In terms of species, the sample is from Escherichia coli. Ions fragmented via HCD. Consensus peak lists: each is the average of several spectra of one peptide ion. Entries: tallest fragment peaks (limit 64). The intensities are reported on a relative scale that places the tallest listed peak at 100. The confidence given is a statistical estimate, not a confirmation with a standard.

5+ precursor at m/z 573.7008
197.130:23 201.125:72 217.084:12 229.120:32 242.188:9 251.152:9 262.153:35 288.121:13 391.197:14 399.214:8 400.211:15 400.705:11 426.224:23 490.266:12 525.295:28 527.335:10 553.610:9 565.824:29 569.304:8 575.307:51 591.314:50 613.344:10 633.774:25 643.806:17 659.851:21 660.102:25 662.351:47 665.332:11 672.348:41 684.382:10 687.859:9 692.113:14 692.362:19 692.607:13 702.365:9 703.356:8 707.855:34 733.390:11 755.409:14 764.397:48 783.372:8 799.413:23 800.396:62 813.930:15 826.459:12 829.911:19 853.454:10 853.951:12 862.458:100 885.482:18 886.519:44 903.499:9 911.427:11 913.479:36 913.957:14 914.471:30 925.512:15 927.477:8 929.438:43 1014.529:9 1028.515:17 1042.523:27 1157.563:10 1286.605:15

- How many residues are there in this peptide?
  25 residues long.

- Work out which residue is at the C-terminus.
  R, that is, arginine.

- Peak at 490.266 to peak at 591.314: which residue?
  The gap equals 101.048 and corresponds to threonine (T), which has a residue mass of 101.048.

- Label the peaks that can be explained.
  {"y3": 391.197, "y4": 490.266, "y5": 591.314, "y6": 662.351, "y7": 799.413, "y7++": 400.211, "y8": 927.477, "y10": 1157.563, "y11": 1286.605, "y11++": 643.806, "y12++": 707.855, "y13++": 764.397, "y14++": 813.930, "y15++": 862.458, "y15+++": 575.307, "b2": 229.120, "b9": 1028.515, "y15-H2O++": 853.454, "y15-NH3++": 853.951, "a2": 201.125, "internal PV": 197.130, "internal SE": 217.084, "internal LK": 242.188, "y7++ 13C": 400.705}

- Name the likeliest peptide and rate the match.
  VEDITRADQIPVLKEETQHATVSER
ID confidence: 0.98
Alternative assignments: none in contention